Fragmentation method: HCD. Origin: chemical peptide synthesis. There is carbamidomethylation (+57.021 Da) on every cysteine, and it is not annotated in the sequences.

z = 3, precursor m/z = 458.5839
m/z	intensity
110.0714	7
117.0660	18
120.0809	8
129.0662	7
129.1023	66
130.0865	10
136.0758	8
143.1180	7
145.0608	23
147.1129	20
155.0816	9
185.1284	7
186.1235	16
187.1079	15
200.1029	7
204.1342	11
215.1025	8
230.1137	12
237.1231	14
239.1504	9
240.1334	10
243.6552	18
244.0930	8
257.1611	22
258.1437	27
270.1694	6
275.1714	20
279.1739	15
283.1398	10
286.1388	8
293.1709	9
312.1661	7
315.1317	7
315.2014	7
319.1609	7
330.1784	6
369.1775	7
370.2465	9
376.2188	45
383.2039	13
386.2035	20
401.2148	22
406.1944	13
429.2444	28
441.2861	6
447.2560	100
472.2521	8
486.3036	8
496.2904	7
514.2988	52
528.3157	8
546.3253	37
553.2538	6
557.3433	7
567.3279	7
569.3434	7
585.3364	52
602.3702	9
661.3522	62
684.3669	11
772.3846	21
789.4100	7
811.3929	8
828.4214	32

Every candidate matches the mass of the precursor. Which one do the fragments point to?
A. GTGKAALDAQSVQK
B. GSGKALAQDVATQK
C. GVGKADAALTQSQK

Answer: B
How many b and y ions match? 2 for A, 14 for B and 2 for C.

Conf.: firm, 99%
Fragment matches:
447.2560: y4
129.1023: y1-H2O
661.3522: y6
514.2988: b6
585.3364: b7
376.2188: y3
546.3253: y5
828.4214: b9
429.2444: y4-H2O
258.1437: y2-NH3
145.0608: b2
257.1611: y2-H2O
401.2148: b5
772.3846: y7-NH3
147.1129: y1
275.1714: y2
386.2035: y7-H2O 2+
117.0660: a2
186.1235: internal GK
187.1079: internal DV-CO
383.2039: b5-H2O
230.1137: internal TQ
130.0865: y1-NH3
370.2465: internal GKAL
293.1709: b7 2+
528.3157: y5-H2O
486.3036: a6
244.0930: internal QD
811.3929: b9-NH3
286.1388: internal DVA
215.1025: internal DV
315.1317: internal AQD
496.2904: b6-H2O
567.3279: b7-H2O
200.1029: internal AQ
557.3433: a7
312.1661: b4-H2O
185.1284: internal AL
789.4100: y7
330.1784: b4